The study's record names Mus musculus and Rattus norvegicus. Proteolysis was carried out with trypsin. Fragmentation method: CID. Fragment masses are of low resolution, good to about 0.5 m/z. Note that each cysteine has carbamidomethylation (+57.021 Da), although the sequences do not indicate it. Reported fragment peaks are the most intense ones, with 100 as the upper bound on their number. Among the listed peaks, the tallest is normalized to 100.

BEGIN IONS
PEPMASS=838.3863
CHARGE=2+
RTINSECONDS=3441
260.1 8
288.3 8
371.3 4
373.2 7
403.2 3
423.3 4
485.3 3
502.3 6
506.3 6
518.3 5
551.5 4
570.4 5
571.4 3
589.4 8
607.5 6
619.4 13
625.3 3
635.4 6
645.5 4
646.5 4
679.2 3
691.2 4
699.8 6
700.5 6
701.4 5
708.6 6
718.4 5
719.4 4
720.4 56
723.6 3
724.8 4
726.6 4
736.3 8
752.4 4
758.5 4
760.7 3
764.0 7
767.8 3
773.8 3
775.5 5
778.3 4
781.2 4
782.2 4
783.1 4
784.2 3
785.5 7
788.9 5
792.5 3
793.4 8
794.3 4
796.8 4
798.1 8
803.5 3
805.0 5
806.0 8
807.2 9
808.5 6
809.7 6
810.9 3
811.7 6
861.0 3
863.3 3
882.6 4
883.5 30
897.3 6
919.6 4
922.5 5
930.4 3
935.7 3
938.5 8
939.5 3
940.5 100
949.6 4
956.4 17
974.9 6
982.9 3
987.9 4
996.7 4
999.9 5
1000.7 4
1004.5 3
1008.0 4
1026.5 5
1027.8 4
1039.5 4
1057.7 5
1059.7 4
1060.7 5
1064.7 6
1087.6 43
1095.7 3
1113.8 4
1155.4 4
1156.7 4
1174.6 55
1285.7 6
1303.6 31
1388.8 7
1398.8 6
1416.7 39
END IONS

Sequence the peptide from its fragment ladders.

Taking the precursor at m/z 838.3863 with its charge of 2+, we get a neutral mass of 1674.758 Da.

Take water plus a proton (19.018) as the start and read the y series from the C-terminus:
y2 288.3: +269.3 = possibly L/I + R
y3 403.2: +114.9 = D
y4 518.3: +115.1 = D
y5 619.4: +101.1 = T
y6 720.4: +101.0 = T
y7 883.5: +163.1 = Y
y8 940.5: +57.0 = G
y9 1087.6: +147.1 = F
y10 1174.6: +87.0 = S
y11 1303.6: +129.0 = E
y12 1416.7: +113.1 = L/I
The whole peptide (MH+) lies 259.1 above the last y ion, matching possibly C(+57.02) + V, or K/Q + M

From the N-terminus, the b series, with one proton (1.007) as its origin:
b2 260.1: +259.1 = possibly C(+57.02) + V, or K/Q + M
b3 373.2: +113.1 = L/I
b4 502.3: +129.1 = E
b5 589.4: +87.1 = S
b6 736.3: +146.9 = F
b7 793.4: +57.1 = G
b8 956.4: +163.0 = Y
b9 1057.7: +101.3 = T

Combined: <gap 259.1>LESFGYTTDD<gap 269.3>. These steps give only the mass of each gap. L is written for L/I.

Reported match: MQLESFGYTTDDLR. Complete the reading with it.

259.1 = MQ (calculated 259.099)
269.3 = LR (calculated 269.185)
The peptide's calculated mass is 1674.756 Da.

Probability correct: 0.99
What each peak is: 288.3 [y(2)] | 403.2 [y(3)] | 518.3 [y(4)] | 619.4 [y(5)] | 720.4 [y(6)] | 883.5 [y(7)] | 940.5 [y(8)] | 1087.6 [y(9)] | 1174.6 [y(10)] | 1303.6 [y(11)] | 1416.7 [y(12)] | 260.1 [b(2)] | 373.2 [b(3)] | 502.3 [b(4)] | 589.4 [b(5)] | 736.3 [b(6)] | 793.4 [b(7)] | 956.4 [b(8)] | 1057.7 [b(9)] | 922.5 [y(8)-H2O] | 1156.7 [y(10)-H2O] | 1285.7 [y(11)-H2O] | 1398.8 [y(12)-H2O] | 485.3 [b(4)-NH3] | 718.4 [b(6)-H2O] | 938.5 [b(8)-H2O] | 1039.5 [b(9)-H2O] | 794.3 [b(7) 13C]